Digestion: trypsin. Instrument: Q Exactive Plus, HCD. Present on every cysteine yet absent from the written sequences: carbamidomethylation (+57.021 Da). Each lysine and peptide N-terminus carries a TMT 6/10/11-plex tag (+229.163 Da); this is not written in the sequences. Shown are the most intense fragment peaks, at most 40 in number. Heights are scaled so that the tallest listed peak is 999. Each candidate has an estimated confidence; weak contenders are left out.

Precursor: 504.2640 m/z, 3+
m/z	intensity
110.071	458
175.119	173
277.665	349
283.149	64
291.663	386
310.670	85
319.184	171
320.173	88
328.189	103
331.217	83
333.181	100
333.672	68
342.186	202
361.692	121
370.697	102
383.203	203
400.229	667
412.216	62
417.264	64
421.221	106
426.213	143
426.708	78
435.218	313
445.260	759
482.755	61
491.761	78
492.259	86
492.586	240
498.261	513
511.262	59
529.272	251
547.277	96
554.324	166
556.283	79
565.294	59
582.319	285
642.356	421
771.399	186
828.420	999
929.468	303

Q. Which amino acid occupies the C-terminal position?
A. R, that is, arginine.

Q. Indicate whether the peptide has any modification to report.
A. No, there is none to report.

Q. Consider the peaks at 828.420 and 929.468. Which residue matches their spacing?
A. Between the peaks lies a gap of 101.048, matching threonine (T), for which the residue mass is 101.048.

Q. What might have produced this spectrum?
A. TNHTGELEPQR (high)

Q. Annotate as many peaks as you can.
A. 175.119 y(1) | 400.229 y(3) | 529.272 y(4) | 642.356 y(5) | 771.399 y(6) | 828.420 y(7) | 929.468 y(8) | 331.217 b(1) | 445.260 b(2) | 582.319 b(3) | 291.663 b(3)++ | 342.186 b(4)++ | 370.697 b(5)++ | 435.218 b(6)++ | 491.761 b(7)++ | 556.283 b(8)++ | 383.203 y(3)-NH3 | 511.262 y(4)-H2O | 565.294 b(3)-NH3 | 283.149 b(3)-NH3++ | 333.181 b(4)-H2O++ | 333.672 b(4)-NH3++ | 361.692 b(5)-H2O++ | 426.213 b(6)-H2O++ | 426.708 b(6)-NH3++ | 482.755 b(7)-H2O++ | 547.277 b(8)-H2O++ | 417.264 a(2) | 554.324 a(3) | 498.261 precursor-H2O+++ | 110.071 immonium H | 492.259 b(7)++ 13C

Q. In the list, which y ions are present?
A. y1, y3, y4, y5, y6, y7 and y8.

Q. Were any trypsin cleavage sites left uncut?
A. No missed cleavages.

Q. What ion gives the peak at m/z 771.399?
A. The peak at m/z 771.399 comes from y(6), that is, the last 6 residues (ELEPQR), charge 1+.

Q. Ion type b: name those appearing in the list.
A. b1, b2, b3, b4, b5, b6, b7 and b8.